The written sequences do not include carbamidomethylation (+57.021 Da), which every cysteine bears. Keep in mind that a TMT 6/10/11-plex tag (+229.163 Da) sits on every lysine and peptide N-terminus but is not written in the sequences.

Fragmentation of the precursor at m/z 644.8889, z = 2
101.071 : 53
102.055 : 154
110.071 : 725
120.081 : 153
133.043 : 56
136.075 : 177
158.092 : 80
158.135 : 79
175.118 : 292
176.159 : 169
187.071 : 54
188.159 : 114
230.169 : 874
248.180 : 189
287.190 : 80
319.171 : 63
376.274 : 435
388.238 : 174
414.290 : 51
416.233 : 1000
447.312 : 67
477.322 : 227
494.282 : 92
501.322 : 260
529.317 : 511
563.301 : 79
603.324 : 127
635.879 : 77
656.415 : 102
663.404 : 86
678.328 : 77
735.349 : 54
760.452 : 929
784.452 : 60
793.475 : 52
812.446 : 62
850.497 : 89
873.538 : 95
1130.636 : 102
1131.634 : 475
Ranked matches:
* GEIPWTK (confidence 99%)
Formula: C55[13C]8H99N11[15N]2O15
Monoisotopic mass: 1287.7593 Da
Precursor error: +3.1 ppm
Matched intensity: 58%
Bond coverage: 6 of 6
Protein: PDK1-type PH domain-containing protein (NEMVEDRAFT_v1g148883, A7T7H6)
Position in protein: 31-37
Measured neutral mass: 1287.763 Da
Fragment annotation: 376.274 (y(1)), 477.322 (y(2)), 663.404 (y(3)), 760.452 (y(4)), 873.538 (y(5)), 287.190 (b(1)), 416.233 (b(2)), 529.317 (b(3)), 812.446 (b(5)), 388.238 (a(2)), 501.322 (a(3)), 784.452 (a(5)), 635.879 (prec-H2O 2+), 102.055 (Imm-E), 230.169 (whole tag)

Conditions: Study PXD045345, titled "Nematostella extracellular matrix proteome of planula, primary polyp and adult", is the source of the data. Source organism: Nematostella vectensis. Recorded for this sample: material: decellularized mesoglea (extracellular matrix). The digest was prepared with trypsin. Tandem mass spectra were obtained on Q Exactive.